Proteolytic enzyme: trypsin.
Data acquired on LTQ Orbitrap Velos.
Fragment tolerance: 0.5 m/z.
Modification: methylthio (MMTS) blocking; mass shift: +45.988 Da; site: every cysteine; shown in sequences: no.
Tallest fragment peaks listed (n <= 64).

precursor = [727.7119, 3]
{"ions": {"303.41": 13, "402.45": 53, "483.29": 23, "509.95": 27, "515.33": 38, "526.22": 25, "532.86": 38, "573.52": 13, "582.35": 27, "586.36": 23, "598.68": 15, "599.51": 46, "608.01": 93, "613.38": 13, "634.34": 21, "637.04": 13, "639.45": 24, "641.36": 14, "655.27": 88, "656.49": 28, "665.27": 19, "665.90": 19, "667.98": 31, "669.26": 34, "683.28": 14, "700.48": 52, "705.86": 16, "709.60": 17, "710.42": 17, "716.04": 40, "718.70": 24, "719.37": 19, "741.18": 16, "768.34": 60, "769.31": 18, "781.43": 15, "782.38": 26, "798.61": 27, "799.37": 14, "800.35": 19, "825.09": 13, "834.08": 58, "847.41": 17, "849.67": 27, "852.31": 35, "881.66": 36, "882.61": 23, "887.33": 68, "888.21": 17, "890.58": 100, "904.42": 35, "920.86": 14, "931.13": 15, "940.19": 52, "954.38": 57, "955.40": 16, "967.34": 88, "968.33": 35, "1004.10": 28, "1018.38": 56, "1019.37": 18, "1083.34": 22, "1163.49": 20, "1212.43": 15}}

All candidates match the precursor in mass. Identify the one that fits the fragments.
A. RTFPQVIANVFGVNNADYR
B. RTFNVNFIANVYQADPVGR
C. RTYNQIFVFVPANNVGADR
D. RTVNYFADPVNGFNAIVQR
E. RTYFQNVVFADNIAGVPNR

Answer D: RTVNYFADPVNGFNAIVQR.

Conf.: high
Assignments:
m/z 402.45: y3
m/z 515.33: y4
m/z 586.36: y5
m/z 700.48: y6
m/z 847.41: y7
m/z 904.42: y8
m/z 1018.38: y9
m/z 509.95: y9^2+
m/z 608.01: y11^2+
m/z 665.27: y12^2+
m/z 634.34: b5
m/z 781.43: b6
m/z 852.31: b7
m/z 967.34: b8
m/z 532.86: b9^2+
m/z 1163.49: b10
m/z 582.35: b10^2+
m/z 639.45: b11^2+
m/z 667.98: b12^2+
m/z 741.18: b13^2+
m/z 798.61: b14^2+
m/z 834.08: b15^2+
m/z 890.58: b16^2+
m/z 940.19: b17^2+
m/z 683.28: y6-17
m/z 931.13: b17-18^2+
m/z 1004.10: b18^2+ or y18-18^2+
m/z 968.33: b8 isotope
m/z 1019.37: y9 isotope